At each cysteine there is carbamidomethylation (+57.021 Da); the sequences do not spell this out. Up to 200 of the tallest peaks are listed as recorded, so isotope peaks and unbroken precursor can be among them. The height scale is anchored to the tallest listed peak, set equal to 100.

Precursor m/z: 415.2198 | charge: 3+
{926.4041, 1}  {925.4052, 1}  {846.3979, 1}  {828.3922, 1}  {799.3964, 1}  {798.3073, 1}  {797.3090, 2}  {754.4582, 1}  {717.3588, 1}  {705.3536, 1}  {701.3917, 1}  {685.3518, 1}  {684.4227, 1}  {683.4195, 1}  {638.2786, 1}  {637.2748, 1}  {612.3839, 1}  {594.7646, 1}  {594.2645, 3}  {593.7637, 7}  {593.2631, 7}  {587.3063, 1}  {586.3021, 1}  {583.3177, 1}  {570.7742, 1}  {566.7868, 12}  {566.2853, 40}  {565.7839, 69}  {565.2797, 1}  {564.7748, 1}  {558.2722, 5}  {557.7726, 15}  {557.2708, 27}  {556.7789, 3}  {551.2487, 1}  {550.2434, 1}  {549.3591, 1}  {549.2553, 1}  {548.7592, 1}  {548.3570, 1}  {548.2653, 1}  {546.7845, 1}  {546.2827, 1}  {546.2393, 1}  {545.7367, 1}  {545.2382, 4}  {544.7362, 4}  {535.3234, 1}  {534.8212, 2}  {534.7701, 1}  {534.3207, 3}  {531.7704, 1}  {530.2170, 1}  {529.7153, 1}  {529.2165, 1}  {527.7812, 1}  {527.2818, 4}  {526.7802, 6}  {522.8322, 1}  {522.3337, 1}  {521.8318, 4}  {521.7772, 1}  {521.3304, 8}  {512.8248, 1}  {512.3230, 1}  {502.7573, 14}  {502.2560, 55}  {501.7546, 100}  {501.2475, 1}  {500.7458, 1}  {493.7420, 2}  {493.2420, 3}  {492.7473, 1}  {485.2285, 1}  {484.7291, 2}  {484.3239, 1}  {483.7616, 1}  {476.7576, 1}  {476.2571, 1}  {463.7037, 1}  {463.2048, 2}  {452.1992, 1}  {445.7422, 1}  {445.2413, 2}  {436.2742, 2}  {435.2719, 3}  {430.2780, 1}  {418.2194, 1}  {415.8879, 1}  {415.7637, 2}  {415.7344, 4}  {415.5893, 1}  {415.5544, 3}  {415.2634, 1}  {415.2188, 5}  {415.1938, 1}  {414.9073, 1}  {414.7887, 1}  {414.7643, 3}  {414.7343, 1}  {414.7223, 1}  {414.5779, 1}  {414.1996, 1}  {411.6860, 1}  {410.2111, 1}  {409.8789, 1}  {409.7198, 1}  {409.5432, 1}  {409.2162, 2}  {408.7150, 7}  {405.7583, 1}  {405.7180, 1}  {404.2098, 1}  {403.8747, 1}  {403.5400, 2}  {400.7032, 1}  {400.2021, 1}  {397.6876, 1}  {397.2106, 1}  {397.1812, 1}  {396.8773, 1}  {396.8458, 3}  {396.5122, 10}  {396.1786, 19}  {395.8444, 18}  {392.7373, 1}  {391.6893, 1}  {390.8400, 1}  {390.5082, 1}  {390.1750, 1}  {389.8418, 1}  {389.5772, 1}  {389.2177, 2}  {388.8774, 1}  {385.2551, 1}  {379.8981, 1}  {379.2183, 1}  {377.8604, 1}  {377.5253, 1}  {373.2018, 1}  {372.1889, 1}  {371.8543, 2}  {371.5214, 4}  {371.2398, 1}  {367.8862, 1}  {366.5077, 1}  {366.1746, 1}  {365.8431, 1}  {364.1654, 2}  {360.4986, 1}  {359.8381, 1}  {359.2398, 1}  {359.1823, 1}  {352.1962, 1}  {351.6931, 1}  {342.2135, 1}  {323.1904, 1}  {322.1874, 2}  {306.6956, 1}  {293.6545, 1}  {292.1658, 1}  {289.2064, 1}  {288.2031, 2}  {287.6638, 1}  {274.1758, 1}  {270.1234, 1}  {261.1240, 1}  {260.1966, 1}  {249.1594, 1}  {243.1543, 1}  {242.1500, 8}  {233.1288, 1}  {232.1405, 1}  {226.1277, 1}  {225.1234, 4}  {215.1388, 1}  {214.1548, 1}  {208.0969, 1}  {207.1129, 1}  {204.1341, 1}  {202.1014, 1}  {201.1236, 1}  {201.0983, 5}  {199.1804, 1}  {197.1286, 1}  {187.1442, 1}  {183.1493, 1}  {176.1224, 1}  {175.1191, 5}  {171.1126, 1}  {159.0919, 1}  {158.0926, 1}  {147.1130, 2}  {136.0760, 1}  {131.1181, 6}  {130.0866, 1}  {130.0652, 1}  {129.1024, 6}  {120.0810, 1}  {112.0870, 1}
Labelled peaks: 175.1191 = y(1) +R | 232.1405 = y(2) +G | 418.2194 = y(3) +W | 287.6638 = y(4)++ +R | 351.6931 = y(5)++ +Q | 408.7150 = y(6)++ +N | 501.7546 = y(7)++ +W | 565.7839 = y(8)++ +Q | 377.5253 = y(8)+++ | 242.1500 = b(2) +IQ | 158.0926 = y(1)-NH3 | 201.0983 = y(3)-NH3++ | 685.3518 = y(5)-NH3 | 799.3964 = y(6)-NH3 | 400.2021 = y(6)-NH3++ | 493.2420 = y(7)-NH3++ | 557.2708 = y(8)-NH3++ | 225.1234 = b(2)-NH3 | 214.1548 = a(2) | 409.5432 = precursor-NH3+++ | 415.2188 = precursor+++ | 112.0870 = imm R-NH3 | 159.0919 = imm W | 176.1224 = y(1) isotope | 226.1277 = b(2)-NH3 isotope | 243.1543 = b(2) isotope | 352.1962 = y(5)++ isotope | 377.8604 = y(8)+++ isotope | 400.7032 = y(6)-NH3++ isotope | 409.2162 = y(6)++ isotope | 409.7198 = y(6)++ 2nd isotope | 409.8789 = precursor-NH3+++ isotope | 410.2111 = precursor-NH3+++ 2nd isotope | 415.5544 = precursor+++ isotope | 493.7420 = y(7)-NH3++ isotope | 502.2560 = y(7)++ isotope | 502.7573 = y(7)++ 2nd isotope | 557.7726 = y(8)-NH3++ isotope | 558.2722 = y(8)-NH3++ 2nd isotope | 566.2853 = y(8)++ isotope | 566.7868 = y(8)++ 2nd isotope
Plausible peptides:
1. IQWNQRWGR - 99%
PTMs: none
Molecular formula: C56H82N20O13
Backbone bonds with an ion: 8 of 8
Observed mass: 1242.638 Da
Stretches of unproven order: none

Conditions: Sample conditions: run type: standard. Peptides were fragmented with HCD. Origin: chemical peptide synthesis.